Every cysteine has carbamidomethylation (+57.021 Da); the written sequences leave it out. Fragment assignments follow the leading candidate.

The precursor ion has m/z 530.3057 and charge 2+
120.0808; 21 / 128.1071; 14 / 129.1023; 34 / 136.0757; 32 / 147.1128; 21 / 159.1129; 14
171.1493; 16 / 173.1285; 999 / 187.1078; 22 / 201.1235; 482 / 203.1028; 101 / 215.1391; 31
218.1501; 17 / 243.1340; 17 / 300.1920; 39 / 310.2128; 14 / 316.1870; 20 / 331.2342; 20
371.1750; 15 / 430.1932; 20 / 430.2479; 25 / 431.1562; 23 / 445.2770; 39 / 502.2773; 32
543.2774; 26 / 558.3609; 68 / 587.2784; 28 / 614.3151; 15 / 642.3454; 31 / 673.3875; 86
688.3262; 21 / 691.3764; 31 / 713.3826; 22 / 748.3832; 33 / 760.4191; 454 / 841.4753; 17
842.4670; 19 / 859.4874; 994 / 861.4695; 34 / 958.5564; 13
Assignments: 147.11 y1 +K; 218.15 y2 +A; 331.23 y3 +L; 445.28 y4 +N; 558.36 y5 +I; 673.39 y6 +D; 760.42 y7 +S; 859.49 y8 +V; 430.25 y8(2+); 958.56 y9 +V; 201.12 b2 +TV; 300.19 b3 +V; 842.47 b8; 129.10 y1-H2O; 841.48 y8-H2O; 173.13 a2; 159.11 internal-VS-CO; 187.11 internal-VS; 430.19 internal-SDIN
Potential peptides: {"TVVSDINLAK": "firm, 99%"}
Modified residues: none | Monoisotopic mass: 1058.5972 Da | Explained intensity: 85% | Bonds covered: 9 of 9 | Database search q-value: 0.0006 | From protein: All-trans-retinol dehydrogenase [NAD(+)] ADH4 (ADH4, P08319) | Location: 156-165 | Residues whose order the peaks leave open: none

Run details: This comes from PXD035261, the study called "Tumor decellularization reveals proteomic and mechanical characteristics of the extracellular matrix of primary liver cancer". Material from Homo sapiens was analysed. Proteolysis: trypsin. Fragment spectra were generated by HCD and measured on Orbitrap Fusion Lumos.